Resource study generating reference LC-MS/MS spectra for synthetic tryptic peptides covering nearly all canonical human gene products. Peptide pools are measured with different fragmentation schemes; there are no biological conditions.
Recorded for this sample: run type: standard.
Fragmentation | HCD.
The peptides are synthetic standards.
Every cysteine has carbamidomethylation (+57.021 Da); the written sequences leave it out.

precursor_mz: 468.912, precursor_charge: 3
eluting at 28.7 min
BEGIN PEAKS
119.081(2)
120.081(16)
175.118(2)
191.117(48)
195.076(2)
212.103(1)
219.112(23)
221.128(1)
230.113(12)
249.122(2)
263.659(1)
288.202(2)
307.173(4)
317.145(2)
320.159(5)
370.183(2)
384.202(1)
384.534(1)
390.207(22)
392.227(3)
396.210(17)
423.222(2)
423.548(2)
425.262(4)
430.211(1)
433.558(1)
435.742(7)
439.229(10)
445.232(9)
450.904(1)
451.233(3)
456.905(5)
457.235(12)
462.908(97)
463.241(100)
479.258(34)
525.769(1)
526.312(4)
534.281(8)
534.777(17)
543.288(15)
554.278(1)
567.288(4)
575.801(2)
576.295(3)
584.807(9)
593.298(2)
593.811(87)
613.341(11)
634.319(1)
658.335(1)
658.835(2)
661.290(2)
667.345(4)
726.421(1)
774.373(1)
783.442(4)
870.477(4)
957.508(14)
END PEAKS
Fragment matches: 175.12 -> y1 | 288.20 -> y2 | 425.26 -> y3 | 526.31 -> y4 | 263.66 -> y4^2 | 613.34 -> y5 | 307.17 -> y5^2 | 726.42 -> y6 | 783.44 -> y7 | 392.23 -> y7^2 | 870.48 -> y8 | 435.74 -> y8^2 | 957.51 -> y9 | 479.26 -> y9^2 | 543.29 -> y10^2 | 593.81 -> y11^2 | 396.21 -> y11^3 | 667.35 -> y12^2 | 445.23 -> y12^3 | 219.11 -> b2 | 320.16 -> b3 | 534.28 -> y10-H2O^2 | 534.78 -> y10-NH3^2 | 584.81 -> y11-H2O^2 | 658.34 -> y12-H2O^2 | 658.84 -> y12-NH3^2 | 430.21 -> b4-H2O | 661.29 -> b7-H2O | 774.37 -> b8-H2O | 191.12 -> a2 | 462.91 -> parent-H2O^3 | 463.24 -> parent-NH3^3 | 212.10 -> internal-TQ-H2O | 221.13 -> internal-FT-CO | 230.11 -> internal-TQ | 249.12 -> internal-FT | 317.15 -> internal-TQS | 439.23 -> internal-LSTH | 120.08 -> imm F
Sequence: AFTQSSGLSTHLR (99%)
Modifications: none; Formula: C60H97N19O20; Calculated monoisotopic mass: 1403.7157 Da; Stretches of unproven order: none